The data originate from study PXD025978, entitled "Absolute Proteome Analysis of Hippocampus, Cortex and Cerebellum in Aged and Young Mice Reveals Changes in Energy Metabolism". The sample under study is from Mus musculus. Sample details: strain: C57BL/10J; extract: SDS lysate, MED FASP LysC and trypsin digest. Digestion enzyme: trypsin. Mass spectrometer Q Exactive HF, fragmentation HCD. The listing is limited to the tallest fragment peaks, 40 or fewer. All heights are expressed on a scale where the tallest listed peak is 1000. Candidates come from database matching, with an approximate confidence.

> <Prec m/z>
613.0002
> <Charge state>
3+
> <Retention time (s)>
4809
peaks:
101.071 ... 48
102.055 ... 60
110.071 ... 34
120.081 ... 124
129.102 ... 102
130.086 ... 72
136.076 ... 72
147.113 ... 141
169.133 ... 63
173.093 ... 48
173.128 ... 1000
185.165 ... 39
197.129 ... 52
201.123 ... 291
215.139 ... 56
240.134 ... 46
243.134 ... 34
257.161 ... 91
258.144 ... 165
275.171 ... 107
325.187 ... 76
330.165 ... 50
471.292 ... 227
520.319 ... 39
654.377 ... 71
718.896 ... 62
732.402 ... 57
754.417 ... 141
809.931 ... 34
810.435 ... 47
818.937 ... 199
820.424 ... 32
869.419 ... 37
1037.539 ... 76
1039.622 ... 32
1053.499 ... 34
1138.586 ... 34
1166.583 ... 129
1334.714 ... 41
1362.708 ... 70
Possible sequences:
1. SLEAEGFRVTYLPVQK, fairly confident, 90%
Calculated mass: 1835.9781 Da
Mass error: +0.3 ppm
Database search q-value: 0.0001
Protein match: Cysteine desulfurase (Nfs1, Q9Z1J3)
Position in protein: 167-182
Precursor neutral mass: 1835.979 Da
Order not fixed by the main ion series: S1-L2, G6-L12, P13-V14
Matched peaks: {"101.071": "imm Q", "102.055": "imm E", "120.081": "imm F", "129.102": "y(1)-H2O", "130.086": "y(1)-NH3", "136.076": "imm Y", "147.113": "y(1)", "169.133": "internal PV-CO", "173.128": "a(2)", "197.129": "internal PV", "201.123": "b(2)", "215.139": "internal LE-CO", "243.134": "internal LE", "257.161": "y(2)-H2O", "258.144": "y(2)-NH3", "275.171": "y(2)", "325.187": "internal PVQ", "330.165": "b(3)", "471.292": "y(4)", "654.377": "y(11)^2+", "718.896": "y(12)^2+", "754.417": "y(13)^2+", "809.931": "y(14)-H2O^2+", "810.435": "y(14)-H2O^2+ isotope", "818.937": "y(14)^2+"}